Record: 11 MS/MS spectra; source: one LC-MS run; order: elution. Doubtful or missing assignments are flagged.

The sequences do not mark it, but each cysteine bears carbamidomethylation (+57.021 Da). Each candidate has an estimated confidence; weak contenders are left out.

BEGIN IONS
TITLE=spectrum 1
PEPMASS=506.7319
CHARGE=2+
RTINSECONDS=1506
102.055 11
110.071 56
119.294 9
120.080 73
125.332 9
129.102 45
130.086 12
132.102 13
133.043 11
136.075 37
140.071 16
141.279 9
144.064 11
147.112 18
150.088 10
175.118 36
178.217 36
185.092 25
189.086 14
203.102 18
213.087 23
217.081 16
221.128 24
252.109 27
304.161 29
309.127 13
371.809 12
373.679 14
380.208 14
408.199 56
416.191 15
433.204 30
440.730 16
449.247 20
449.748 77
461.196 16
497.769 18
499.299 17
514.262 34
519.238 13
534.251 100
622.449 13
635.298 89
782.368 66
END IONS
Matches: {"ETFTTEER": "confident"}
Modifications: none; Species: Homo sapiens; Neutral mass: 1011.449 Da
Peaks accounted for: 175.12 y(1)+, 304.16 y(2)+, 433.20 y(3)+, 534.25 y(4)+, 635.30 y(5)+, 782.37 y(6)+, 213.09 b(2)-H2O+, 102.06 a(1)+, 203.10 a(2)+, 120.08 imm. F

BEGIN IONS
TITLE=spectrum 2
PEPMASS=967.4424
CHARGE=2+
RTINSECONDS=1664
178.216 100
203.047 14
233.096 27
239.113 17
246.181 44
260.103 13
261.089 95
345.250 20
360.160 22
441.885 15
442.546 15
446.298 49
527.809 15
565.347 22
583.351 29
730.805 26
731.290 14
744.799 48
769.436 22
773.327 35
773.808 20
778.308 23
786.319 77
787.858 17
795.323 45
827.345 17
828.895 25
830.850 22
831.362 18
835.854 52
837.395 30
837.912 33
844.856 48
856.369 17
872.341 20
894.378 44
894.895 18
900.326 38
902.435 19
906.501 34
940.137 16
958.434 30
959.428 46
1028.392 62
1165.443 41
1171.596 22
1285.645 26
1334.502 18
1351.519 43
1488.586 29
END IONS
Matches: {"MEVCENHQHWHTVVK": "confident"}
Modifications: only the fixed ones; Species: Homo sapiens; Neutral mass: 1932.870 Da
Peaks accounted for: 246.18 y(2)+, 345.25 y(3)+, 446.30 y(4)+, 583.35 y(5)+, 769.44 y(6)+, 906.50 y(7)+, 1171.60 y(9)+, 1285.65 y(10)+, 787.86 y(12)++, 837.40 y(13)++, 261.09 b(2)+, 360.16 b(3)+, 900.33 b(7)+, 1028.39 b(8)+, 1165.44 b(9)+, 1351.52 b(10)+, 1488.59 b(11)+, 744.80 b(11)++, 795.32 b(12)++, 844.86 b(13)++, 894.38 b(14)++, 565.35 y(5)-H2O+, 828.90 y(13)-NH3++, 1334.50 b(10)-NH3+, 786.32 b(12)-H2O++, 835.85 b(13)-H2O++, 233.10 a(2)+, 872.34 a(7)+, 958.43 parent-H2O++, 239.11 int(HT), 260.10 int(VC)

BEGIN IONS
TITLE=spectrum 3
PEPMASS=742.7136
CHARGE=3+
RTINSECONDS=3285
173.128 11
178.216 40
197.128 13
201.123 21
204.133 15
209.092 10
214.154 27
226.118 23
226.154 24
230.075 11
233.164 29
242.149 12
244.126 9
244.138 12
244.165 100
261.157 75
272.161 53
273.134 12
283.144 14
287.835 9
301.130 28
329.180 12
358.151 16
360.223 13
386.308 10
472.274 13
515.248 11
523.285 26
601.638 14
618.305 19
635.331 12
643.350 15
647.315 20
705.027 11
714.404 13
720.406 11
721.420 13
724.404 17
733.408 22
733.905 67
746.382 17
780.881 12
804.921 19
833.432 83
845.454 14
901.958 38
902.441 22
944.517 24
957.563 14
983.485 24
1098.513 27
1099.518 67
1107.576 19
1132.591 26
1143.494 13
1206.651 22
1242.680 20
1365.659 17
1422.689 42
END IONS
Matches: {"LFYHGPGNLGIRPDQTSEPK": "probable"}
Modifications: none; Species: Homo sapiens; Neutral mass: 2225.119 Da
Peaks accounted for: 244.17 y(2)+, 804.92 y(15)++, 901.96 y(17)++, 601.64 y(17)+++, 983.49 y(18)++, 261.16 b(2)+, 618.31 b(5)+, 833.43 b(15)++, 226.15 y(2)-H2O+, 233.16 a(2)+, 358.15 int(YHG)

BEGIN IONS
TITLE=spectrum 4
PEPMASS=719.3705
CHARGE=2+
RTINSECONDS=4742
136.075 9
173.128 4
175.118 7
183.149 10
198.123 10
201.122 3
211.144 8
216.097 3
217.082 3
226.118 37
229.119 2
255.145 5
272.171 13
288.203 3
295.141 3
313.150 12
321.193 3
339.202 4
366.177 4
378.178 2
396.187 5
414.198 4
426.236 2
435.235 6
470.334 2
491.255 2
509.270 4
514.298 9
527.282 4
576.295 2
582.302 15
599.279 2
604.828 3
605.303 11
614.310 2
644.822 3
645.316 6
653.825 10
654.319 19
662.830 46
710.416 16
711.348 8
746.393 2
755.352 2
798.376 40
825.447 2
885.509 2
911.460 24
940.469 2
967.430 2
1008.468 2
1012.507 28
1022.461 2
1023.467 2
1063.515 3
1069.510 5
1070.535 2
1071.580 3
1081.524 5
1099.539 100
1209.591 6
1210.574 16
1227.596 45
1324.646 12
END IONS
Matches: {"IPQSTLSEFYPR": "confident"}
Modifications: none; Species: Homo sapiens; Neutral mass: 1436.726 Da
Peaks accounted for: 175.12 y(1)+, 272.17 y(2)+, 435.24 y(3)+, 582.30 y(4)+, 711.35 y(5)+, 798.38 y(6)+, 911.46 y(7)+, 1012.51 y(8)+, 1099.54 y(9)+, 1227.60 y(10)+, 1324.65 y(11)+, 662.83 y(11)++, 211.14 b(2)+, 339.20 b(3)+, 426.24 b(4)+, 527.28 b(5)+, 255.15 y(2)-NH3+, 1081.52 y(9)-H2O+, 1209.59 y(10)-H2O+, 1210.57 y(10)-NH3+, 605.30 y(10)-H2O++, 653.83 y(11)-H2O++, 654.32 y(11)-NH3++, 321.19 b(3)-H2O+, 509.27 b(5)-H2O+, 183.15 a(2)+, 173.13 int(LS-CO), 198.12 int(PQ-CO), 201.12 int(LS), 216.10 int(QS), 217.08 int(SE), 226.12 int(PQ), 295.14 int(PQS-H2O), 313.15 int(PQS), 414.20 int(PQST), 614.31 int(PQSTLS), 136.08 imm. Y

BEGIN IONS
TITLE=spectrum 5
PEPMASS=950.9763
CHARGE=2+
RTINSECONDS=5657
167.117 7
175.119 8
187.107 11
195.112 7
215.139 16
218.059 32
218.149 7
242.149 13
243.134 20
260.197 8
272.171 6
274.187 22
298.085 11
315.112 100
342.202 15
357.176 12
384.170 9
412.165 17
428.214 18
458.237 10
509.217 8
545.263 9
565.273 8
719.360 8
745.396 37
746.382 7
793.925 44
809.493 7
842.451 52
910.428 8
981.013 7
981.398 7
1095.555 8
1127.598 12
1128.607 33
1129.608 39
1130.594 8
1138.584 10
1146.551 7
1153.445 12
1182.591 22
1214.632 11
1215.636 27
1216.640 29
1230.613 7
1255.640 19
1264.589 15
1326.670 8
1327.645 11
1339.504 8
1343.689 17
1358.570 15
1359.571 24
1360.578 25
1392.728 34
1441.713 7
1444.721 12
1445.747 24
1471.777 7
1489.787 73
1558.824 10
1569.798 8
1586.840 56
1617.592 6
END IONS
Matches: {"CGPPPPISNGDTTSFLLK": "probable"}
Modifications: only the fixed ones; Neutral mass: 1899.938 Da
Peaks accounted for: 260.20 y(2)+, 1182.59 y(11)+, 1392.73 y(13)+, 1489.79 y(14)+, 745.40 y(14)++, 1586.84 y(15)+, 793.93 y(15)++, 842.45 y(16)++, 218.06 b(2)+, 315.11 b(3)+, 412.17 b(4)+, 509.22 b(5)+, 719.36 b(7)+, 1471.78 y(14)-H2O+, 384.17 a(4)+, 167.12 int(PP-CO), 195.11 int(PP)

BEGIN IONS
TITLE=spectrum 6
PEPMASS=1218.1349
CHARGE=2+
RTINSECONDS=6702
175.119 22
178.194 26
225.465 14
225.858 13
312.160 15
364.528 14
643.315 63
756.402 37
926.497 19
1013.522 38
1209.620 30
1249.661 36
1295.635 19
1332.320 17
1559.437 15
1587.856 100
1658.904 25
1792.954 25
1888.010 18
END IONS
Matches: {"SINGELYAPLQHVSAVLPGGAADR": "probable"}
Modifications: none; Species: Homo sapiens; Neutral mass: 2434.255 Da
Peaks accounted for: 175.12 y(1)+, 643.32 y(7)+, 756.40 y(8)+, 926.50 y(10)+, 1249.66 y(13)+, 1587.86 y(16)+, 1658.90 y(17)+, 1792.95 b(17)+, 1209.62 parent-NH3++

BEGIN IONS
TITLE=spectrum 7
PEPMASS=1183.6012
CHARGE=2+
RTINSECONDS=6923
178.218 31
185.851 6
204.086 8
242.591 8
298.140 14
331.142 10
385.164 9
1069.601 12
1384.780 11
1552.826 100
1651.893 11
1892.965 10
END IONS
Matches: {"CAVPEASVPASVEPVEQLGSALR": "possible"}
Neutral mass: 2365.188 Da
Peaks accounted for: 1069.60 y(10)+, 1552.83 y(15)+, 1651.89 y(16)+, 331.14 b(3)+, 298.14 int(PEA)

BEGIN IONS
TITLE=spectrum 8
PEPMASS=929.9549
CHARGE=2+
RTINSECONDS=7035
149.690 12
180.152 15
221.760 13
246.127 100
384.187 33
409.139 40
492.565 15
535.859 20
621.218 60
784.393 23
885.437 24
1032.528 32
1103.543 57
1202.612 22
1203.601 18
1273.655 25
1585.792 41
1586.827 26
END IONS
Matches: {"CIPSQAVAFTTYELMK": "probable"}
Modifications: only the fixed ones; Species: Homo sapiens; Neutral mass: 1857.895 Da
Peaks accounted for: 784.39 y(6)+, 885.44 y(7)+, 1103.54 y(9)+, 1202.61 y(10)+, 1273.66 y(11)+, 1585.79 y(14)+, 246.13 a(2)+, 384.19 int(PSQA)

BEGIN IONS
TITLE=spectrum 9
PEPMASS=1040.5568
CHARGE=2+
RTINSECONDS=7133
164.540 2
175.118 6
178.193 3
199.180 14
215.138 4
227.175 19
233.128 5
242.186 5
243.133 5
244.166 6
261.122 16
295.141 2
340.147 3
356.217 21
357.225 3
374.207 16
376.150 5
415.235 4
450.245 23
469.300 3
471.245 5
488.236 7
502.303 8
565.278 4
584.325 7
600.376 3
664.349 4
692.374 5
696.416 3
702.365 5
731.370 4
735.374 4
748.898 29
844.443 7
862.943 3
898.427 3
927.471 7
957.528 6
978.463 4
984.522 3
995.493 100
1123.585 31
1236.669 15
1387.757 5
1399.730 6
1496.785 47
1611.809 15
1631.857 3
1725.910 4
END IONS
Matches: {"LLEIDPYLKPYAVDFQR": "confident"}
Modifications: none; Species: Homo sapiens; Neutral mass: 2079.099 Da
Peaks accounted for: 175.12 y(1)+, 450.25 y(3)+, 565.28 y(4)+, 735.37 y(6)+, 898.43 y(7)+, 995.49 y(8)+, 1123.59 y(9)+, 1236.67 y(10)+, 1399.73 y(11)+, 1496.79 y(12)+, 748.90 y(12)++, 1611.81 y(13)+, 862.94 y(14)++, 927.47 y(15)++, 227.18 b(2)+, 356.22 b(3)+, 469.30 b(4)+, 584.33 b(5)+, 844.44 b(7)+, 957.53 b(8)+, 978.46 y(8)-NH3+, 199.18 a(2)+, 215.14 int(LE-CO), 233.13 int(PY-CO), 242.19 int(LK), 243.13 int(LE), 261.12 int(PY), 374.21 int(PYL), 376.15 int(DPY), 471.25 int(LEID), 502.30 int(PYLK)

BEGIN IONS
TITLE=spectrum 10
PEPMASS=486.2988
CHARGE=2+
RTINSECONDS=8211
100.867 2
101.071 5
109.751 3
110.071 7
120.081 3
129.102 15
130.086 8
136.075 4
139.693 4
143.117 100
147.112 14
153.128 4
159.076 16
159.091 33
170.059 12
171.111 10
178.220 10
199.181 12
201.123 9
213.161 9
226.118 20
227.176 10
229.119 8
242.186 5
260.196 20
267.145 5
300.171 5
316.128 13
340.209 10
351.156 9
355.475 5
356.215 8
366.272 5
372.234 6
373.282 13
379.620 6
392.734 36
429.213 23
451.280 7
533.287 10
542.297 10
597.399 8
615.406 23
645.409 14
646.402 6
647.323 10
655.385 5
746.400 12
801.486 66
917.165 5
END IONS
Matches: {"GIWELLLK": "confident"}
Modifications: none; Neutral mass: 970.583 Da
Peaks accounted for: 147.11 y(1)+, 260.20 y(2)+, 373.28 y(3)+, 615.41 y(5)+, 801.49 y(6)+, 171.11 b(2)+, 129.10 y(1)-H2O+, 130.09 y(1)-NH3+, 242.19 y(2)-H2O+, 597.40 y(5)-H2O+, 392.73 y(6)-NH3++, 143.12 a(2)+, 199.18 int(LL-CO), 227.18 int(LL), 300.17 int(IW), 316.13 int(WE), 356.22 int(ELL), 429.21 int(IWE), 542.30 int(IWEL), 159.09 imm. W

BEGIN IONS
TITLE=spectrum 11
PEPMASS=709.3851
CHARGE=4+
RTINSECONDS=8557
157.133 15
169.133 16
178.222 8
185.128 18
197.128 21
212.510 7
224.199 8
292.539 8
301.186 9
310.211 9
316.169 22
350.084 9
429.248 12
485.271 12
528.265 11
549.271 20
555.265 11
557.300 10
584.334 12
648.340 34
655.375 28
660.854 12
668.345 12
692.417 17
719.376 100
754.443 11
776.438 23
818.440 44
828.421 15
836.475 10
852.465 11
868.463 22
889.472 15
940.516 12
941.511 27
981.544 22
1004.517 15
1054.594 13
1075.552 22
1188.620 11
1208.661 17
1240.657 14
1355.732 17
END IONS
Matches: {"VPIPWVSGTSASTPVFGGILSLINEHR": "probable"}
Modifications: none; Species: Homo sapiens; Neutral mass: 2833.511 Da
Peaks accounted for: 555.27 y(4)+, 668.35 y(5)+, 868.46 y(7)+, 981.54 y(8)+, 1208.66 y(11)+, 1355.73 y(12)+, 776.44 y(14)++, 197.13 b(2)+, 310.21 b(3)+, 692.42 b(6)+, 836.48 b(8)+, 940.52 y(18)-H2O++, 818.44 b(8)-H2O+, 169.13 a(2)+

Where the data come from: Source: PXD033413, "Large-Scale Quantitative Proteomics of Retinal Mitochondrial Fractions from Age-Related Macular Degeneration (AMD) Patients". Organism of origin: Homo sapiens. Experimental condition: material: retinal pigment epithelium, organelle-enriched fraction; clinical group: no AMD (Minnesota Grading System stage 1). Digested with trypsin. The mass spectrometer was Orbitrap Fusion Lumos.